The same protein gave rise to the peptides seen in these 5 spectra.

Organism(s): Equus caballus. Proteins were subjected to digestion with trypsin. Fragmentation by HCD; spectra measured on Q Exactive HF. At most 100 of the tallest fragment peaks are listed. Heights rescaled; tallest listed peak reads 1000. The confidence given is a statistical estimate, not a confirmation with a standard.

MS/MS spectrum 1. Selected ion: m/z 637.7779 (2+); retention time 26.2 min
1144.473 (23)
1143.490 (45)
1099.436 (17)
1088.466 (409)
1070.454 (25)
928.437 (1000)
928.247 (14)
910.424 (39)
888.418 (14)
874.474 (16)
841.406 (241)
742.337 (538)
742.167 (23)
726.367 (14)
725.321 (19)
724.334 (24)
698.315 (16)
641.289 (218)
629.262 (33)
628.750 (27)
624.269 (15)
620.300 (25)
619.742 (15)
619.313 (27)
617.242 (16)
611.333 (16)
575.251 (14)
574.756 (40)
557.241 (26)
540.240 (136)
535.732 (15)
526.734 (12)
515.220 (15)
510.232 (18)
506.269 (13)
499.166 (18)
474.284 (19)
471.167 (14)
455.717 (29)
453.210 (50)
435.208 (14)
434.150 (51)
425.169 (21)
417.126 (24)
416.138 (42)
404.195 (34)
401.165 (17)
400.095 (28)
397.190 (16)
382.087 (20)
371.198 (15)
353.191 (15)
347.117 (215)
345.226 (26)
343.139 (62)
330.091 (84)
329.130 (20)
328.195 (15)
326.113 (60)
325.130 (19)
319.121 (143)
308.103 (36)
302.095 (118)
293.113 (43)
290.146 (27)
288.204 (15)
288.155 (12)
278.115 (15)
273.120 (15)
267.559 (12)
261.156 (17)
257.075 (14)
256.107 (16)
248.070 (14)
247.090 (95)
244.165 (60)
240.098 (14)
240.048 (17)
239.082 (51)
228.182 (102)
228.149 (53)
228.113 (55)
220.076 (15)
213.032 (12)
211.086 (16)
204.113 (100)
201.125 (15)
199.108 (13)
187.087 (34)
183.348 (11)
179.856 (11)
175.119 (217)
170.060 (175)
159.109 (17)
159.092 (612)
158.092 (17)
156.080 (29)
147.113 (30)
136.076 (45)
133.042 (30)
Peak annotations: 133.042 imm C(cam), 136.076 imm Y, 158.092 y1-NH3, 159.092 imm W, 175.119 y1, 201.125 internal-VT, 220.076 internal-C(+57.02)S-CO, 248.070 internal-C(+57.02)S, 273.120 y2-NH3, 288.155 internal-SVT, 290.146 y2, 319.121 a2, 347.117 b2, 416.138 b3-H2O, 434.150 b3, 453.210 y3, 455.717 y8-H2O 2+, 535.732 y9-H2O 2+, 540.240 y4, 624.269 y5-NH3, 629.262 p-NH3 2+, 641.289 y5, 742.337 y6, 841.406 y7, 910.424 y8-H2O, 928.437 y8, 1070.454 y9-H2O, 1088.466 y9
Proposed peptide: WC(+57.02)SVTTSYDR, probability 0.99

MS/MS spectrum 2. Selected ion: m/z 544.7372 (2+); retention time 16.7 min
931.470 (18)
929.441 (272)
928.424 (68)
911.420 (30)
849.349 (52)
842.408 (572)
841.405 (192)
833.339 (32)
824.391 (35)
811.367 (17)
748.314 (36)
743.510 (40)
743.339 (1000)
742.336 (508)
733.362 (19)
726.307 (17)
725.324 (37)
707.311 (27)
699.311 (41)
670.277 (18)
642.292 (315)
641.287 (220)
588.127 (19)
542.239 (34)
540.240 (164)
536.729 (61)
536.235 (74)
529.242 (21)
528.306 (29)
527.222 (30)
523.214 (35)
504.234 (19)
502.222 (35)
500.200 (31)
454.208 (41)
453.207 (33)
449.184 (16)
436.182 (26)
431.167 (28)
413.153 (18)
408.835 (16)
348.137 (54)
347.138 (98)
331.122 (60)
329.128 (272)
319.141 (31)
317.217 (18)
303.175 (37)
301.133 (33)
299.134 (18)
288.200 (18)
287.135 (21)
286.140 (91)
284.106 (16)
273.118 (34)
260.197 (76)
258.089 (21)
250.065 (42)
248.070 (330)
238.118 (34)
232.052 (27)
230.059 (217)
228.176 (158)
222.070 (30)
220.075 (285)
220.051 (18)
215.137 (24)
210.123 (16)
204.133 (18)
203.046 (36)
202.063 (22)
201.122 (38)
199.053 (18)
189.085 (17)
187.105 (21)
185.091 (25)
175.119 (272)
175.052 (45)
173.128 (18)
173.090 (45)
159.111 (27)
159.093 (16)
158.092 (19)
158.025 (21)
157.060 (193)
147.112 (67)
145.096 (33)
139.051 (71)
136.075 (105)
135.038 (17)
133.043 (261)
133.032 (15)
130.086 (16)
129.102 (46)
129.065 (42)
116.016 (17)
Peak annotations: 133.043 a1, 136.075 imm Y, 158.092 y1-NH3, 173.128 internal-VT-CO, 175.119 y1, 189.085 internal-TS, 201.122 internal-VT, 220.075 a2, 230.059 b2-H2O, 248.070 b2, 273.118 y2-NH3, 319.141 a3, 329.128 b3-H2O, 347.138 b3, 436.182 y3-NH3, 453.207 y3, 523.214 y4-NH3, 540.240 y4, 641.287 y5, 742.336 y6, 841.405 y7
Proposed peptide: C(+57.02)SVTTSYDR, probability 0.99

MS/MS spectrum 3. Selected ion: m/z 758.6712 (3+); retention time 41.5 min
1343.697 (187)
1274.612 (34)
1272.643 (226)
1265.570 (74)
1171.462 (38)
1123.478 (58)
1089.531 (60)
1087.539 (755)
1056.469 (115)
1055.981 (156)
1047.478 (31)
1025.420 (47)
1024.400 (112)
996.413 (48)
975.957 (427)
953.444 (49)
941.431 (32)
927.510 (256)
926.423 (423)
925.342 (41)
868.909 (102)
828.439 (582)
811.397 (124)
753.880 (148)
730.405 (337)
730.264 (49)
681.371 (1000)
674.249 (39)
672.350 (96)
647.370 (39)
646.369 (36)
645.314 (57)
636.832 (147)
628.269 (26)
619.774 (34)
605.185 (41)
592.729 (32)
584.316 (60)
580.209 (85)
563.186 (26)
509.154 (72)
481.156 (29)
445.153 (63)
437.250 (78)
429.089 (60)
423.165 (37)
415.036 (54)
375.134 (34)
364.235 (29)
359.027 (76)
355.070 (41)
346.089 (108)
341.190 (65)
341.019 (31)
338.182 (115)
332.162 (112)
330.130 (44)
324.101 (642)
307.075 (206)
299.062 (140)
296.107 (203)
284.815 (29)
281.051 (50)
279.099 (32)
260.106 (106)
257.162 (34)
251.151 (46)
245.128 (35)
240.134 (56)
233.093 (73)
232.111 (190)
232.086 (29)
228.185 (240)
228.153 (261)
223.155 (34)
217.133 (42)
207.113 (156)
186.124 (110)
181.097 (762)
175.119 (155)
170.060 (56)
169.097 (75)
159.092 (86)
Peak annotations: 175.119 y1, 217.133 internal-FP-CO, 232.111 internal-C(+57.02)V-CO, 245.128 internal-FP, 257.162 internal-AK(+57.02), 260.106 internal-C(+57.02)V, 279.099 internal-DY, 296.107 a2, 324.101 b2, 330.130 internal-VDD, 338.182 y2, 341.190 y5 2+, 346.089 internal-DDD, 375.134 internal-C(+57.02)VD, 423.165 b3, 437.250 y3, 445.153 internal-VDDD, 509.154 internal-DDDY, 584.316 y4, 636.832 y9 2+, 672.350 y10 2+, 674.249 b10 2+, 681.371 y5, 753.880 y11 2+, 811.397 y12 2+, 828.439 y6, 868.909 y13 2+, 926.423 y14 2+, 927.510 y7, 975.957 y15 2+, 1087.539 y8, 1343.697 y10
Proposed peptide: YC(+57.02)VDDDYAK(+57.02)C(+57.02)VFPFVYR, probability 0.90

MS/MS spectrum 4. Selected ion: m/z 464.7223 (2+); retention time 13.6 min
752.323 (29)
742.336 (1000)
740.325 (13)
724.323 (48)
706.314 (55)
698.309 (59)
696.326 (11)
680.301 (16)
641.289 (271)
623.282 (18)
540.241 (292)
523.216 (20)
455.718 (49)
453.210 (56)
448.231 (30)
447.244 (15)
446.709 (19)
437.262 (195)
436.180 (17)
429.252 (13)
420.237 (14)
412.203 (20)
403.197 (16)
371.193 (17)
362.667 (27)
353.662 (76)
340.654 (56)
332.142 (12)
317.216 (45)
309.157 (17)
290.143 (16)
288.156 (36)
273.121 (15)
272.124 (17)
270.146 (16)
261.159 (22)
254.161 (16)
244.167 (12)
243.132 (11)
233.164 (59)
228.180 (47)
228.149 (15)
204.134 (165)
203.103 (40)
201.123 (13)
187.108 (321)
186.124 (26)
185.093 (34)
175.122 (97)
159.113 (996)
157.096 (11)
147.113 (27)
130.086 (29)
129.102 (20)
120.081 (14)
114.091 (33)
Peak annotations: 159.113 a2, 185.093 internal-TT-H2O, 187.108 b2, 201.123 internal-VT, 203.103 internal-TT, 270.146 b3-H2O, 273.121 y2-NH3, 288.156 b3, 290.143 y2, 362.667 y6-H2O 2+, 371.193 b4-H2O, 412.203 y7-H2O 2+, 436.180 y3-NH3, 453.210 y3, 455.718 p-H2O 2+, 523.216 y4-NH3, 540.241 y4, 623.282 y5-H2O, 641.289 y5, 724.323 y6-H2O, 742.336 y6
Proposed peptide: SVTTSYDR, probability 0.99

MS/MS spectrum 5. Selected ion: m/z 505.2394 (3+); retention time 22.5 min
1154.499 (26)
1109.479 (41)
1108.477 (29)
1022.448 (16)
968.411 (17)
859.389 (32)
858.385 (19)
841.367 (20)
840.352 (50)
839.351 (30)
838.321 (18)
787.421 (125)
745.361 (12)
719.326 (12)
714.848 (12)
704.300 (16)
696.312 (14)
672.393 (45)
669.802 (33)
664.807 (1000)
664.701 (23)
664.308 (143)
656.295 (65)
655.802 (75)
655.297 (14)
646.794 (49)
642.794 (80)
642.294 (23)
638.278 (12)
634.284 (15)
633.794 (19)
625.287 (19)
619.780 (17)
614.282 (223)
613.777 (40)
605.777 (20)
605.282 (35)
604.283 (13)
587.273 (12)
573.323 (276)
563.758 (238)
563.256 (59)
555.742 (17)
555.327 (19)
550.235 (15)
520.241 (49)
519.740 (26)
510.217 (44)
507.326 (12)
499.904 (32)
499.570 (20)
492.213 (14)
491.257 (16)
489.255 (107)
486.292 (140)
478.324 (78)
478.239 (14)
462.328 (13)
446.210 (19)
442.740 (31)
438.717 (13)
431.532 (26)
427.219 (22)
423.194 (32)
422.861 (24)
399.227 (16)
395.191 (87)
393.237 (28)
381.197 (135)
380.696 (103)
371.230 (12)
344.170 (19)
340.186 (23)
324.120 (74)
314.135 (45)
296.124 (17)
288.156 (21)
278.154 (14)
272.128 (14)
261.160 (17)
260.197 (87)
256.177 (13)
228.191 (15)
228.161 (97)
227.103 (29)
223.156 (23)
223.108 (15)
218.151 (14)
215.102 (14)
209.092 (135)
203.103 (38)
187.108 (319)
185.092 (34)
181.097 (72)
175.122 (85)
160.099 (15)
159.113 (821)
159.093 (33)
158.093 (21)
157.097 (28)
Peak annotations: 158.093 y1-NH3, 159.093 imm W, 159.113 a2, 175.122 y1, 187.108 b2, 288.156 b3, 344.170 y2-NH3, 380.696 y6 2+, 489.255 y4, 499.570 p-NH3 3+, 499.904 p-NH3 3+ iso1, 519.740 y8 2+, 563.256 y9 2+, 604.283 y5, 613.777 y10 2+, 655.297 y11-H2O 2+, 655.802 y11-NH3 2+, 664.308 y11 2+, 858.385 y7-NH3, 1108.477 y9-NH3
Proposed peptide: SVTTSYDRDGAWR, probability 0.99

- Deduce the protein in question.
  Fibronectin type-II domain-containing protein (A0A3Q2I719).

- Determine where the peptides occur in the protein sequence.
  YCVDDDYAKCVFPFVYR (89-105), WCSVTTSYDR (123-132), CSVTTSYDR (124-132), SVTTSYDR (125-132), SVTTSYDRDGAWR (125-137).

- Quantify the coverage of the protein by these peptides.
  That is 32 of 139 residues, so 23%.